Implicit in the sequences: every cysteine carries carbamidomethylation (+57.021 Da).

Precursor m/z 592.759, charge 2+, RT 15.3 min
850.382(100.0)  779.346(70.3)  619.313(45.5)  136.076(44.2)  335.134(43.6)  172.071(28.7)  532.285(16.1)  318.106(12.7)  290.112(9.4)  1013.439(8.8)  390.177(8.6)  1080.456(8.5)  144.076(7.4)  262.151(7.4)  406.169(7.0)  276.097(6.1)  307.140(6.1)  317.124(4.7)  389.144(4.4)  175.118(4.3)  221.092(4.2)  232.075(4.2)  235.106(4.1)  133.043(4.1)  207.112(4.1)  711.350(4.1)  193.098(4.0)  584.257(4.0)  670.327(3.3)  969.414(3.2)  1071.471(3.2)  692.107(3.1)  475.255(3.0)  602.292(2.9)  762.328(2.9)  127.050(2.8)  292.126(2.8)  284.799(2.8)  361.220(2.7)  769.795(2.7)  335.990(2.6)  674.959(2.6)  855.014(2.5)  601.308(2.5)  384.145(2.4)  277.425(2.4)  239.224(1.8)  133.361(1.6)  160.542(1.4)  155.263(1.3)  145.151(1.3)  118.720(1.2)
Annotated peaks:
133.043  immonium C(cam)
136.076  immonium Y
144.076  a2
172.071  b2
175.118  y1
193.098  internal GY-28
207.112  internal YA-28
221.092  internal GY
232.075  internal AC
235.106  internal YA
262.151  y2
292.126  internal GYA
307.140  a3
317.124  b3-18
318.106  b3-17
335.134  b3
361.220  y3
389.144  b4-17
390.177  y7^2
406.169  b4
475.255  y4
532.285  y5
601.308  y6-18
602.292  y6-17
619.313  y6
762.328  y7-17
779.346  y7
850.382  y8
1013.439  y9
Candidates: {"NGYACSGNVSR": "99%"}
Mods: only the fixed ones | Explained intensity: 86% | Bond coverage: 9 of 10 | Measured neutral mass: 1183.503 Da | Residues the ladder does not order: N1-G2

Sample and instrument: Conditions of this sample: run type: standard. Fragmentation | HCD. Source: synthetic peptides.